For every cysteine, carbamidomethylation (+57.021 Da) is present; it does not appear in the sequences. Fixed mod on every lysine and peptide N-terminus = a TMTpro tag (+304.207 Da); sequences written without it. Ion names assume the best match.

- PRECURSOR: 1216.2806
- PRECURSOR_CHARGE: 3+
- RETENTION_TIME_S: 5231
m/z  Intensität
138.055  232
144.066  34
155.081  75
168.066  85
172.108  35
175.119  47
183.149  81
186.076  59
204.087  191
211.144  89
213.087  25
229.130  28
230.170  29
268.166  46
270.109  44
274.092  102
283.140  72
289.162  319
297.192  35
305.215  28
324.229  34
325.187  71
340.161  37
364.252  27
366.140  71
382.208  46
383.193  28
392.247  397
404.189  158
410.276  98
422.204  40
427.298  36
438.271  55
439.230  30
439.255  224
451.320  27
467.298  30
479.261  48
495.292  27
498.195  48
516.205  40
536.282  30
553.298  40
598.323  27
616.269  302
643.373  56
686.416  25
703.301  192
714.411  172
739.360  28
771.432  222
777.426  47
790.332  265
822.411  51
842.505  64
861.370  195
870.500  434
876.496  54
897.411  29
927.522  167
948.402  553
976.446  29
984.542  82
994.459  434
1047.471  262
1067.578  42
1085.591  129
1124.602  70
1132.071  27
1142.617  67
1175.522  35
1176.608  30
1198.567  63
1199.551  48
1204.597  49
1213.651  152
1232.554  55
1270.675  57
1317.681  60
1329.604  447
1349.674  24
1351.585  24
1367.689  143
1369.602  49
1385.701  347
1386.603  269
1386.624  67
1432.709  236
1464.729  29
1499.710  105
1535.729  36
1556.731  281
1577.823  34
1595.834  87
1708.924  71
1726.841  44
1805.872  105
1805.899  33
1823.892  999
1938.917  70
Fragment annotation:
175.119: y1 +R
289.162: y3 +GG
404.189: y4 +D
616.269: y6 +PD
703.301: y7 +S
790.332: y8 +S
861.370: y9 +A
948.402: y10 +S
1047.471: y11 +V
1175.522: y12 +Q
1232.554: y13 +G
1329.604: y14 +P
1386.624: y15 +G
1499.710: y16 +L
1556.731: y17 +G
1726.841: y19 +GL
1823.892: y20 +P
1938.917: y21 +D
392.247: b1 +S
643.373: b4 +PPG
714.411: b5 +A
771.432: b6 +G
870.500: b7 +V
927.522: b8 +G
984.542: b9 +G
1085.591: b10 +T
1142.617: b11 +G
1213.651: b12 +A
1270.675: b13 +G
1385.701: b14 +D
1595.834: b16 +PL
1708.924: b17 +L
1369.602: y15-NH3
1805.872: y20-H2O
1067.578: b10-H2O
1124.602: b11-H2O
1367.689: b14-H2O
1464.729: b15-H2O
1577.823: b16-H2O
364.252: a1
686.416: a5
842.505: a7
155.081: int(PG)
183.149: int(PL-CO)
211.144: int(PL)
213.087: int(DP)
268.166: int(PGL)
270.109: int(GDP)
283.140: int(PGQ)
324.229: int(PLL)
325.187: int(PGLG)
340.161: int(GPGQ)
382.208: int(PGQV)
383.193: int(GDPL)
438.271: int(PGLGL)
439.230: int(PGAGVG)
439.255: int(DPLL)
479.261: int(PPGAGV)
495.292: int(PGLGLG)
305.215: tag ion
Rank 1: SPPGAGVGGTGAGDPLLDPGLGLGPGQVSASSPDDGGR - firm, 99%
Modified residues: only the fixed ones
Elemental formula: C148[13C]7H249N43[15N]2O56
Error: +0.1 ppm
Share of listed intensity explained: 75%
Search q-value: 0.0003
From protein: Protein phosphatase 1, regulatory subunit 3F (Ppp1r3f, A0A8I6AHW4)
Residues: 201-238

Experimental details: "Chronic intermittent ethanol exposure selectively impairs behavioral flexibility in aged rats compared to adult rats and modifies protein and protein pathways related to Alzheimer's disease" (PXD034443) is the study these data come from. The sample derives from Rattus norvegicus. Conditions of this sample: material: hippocampus; time: young adult (8 weeks old at start); tmt mix: ethanol gavage and water gavage rats; fraction: 18. Digestion was done with trypsin. Mass spectrometer used: Q Exactive HF.